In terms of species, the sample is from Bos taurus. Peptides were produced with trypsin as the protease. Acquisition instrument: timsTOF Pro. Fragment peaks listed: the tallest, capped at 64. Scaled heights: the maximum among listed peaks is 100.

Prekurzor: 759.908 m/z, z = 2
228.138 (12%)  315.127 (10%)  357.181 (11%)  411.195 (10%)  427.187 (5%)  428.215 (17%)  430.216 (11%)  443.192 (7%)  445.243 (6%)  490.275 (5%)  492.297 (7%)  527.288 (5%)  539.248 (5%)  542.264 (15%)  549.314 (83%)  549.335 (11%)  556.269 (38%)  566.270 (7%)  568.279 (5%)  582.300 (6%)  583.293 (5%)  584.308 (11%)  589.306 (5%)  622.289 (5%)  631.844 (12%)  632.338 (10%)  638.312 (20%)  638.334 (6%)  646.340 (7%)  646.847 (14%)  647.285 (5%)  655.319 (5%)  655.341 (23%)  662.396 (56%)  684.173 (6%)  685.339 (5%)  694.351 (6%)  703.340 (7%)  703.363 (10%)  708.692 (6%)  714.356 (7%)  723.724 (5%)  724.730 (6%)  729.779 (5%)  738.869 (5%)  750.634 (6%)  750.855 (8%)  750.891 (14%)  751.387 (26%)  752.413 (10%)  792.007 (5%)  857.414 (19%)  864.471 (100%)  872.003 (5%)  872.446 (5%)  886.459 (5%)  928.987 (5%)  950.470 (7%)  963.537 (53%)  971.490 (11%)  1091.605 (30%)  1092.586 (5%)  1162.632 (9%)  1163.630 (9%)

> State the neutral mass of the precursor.
1517.801 Da, found by subtracting 1.00728 from the m/z and multiplying the difference by 2.

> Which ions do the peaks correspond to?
{"492.297": "y4", "549.314": "y5", "662.396": "y6", "864.471": "y7", "963.537": "y8", "1091.605": "y9", "1162.632": "y10", "646.340": "y11^2+", "703.363": "y12^2+", "228.138": "b2", "357.181": "b3", "428.215": "b4", "556.269": "b5", "655.341": "b6", "857.414": "b7", "694.351": "y12-H2O^2+", "411.195": "b4-NH3", "539.248": "b5-NH3", "638.312": "b6-NH3", "750.891": "p-H2O^2+", "751.387": "p-NH3^2+", "315.127": "NEA internal", "443.192": "NEAQ internal", "1163.630": "y10 iso1"}

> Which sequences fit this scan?
INEAQVW(+15.99)IGGFIR 90%

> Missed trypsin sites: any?
No.

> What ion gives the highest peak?
m/z 864.471 is due to y7, that is, the last 7 residues (WIGGFIR), charge 1+.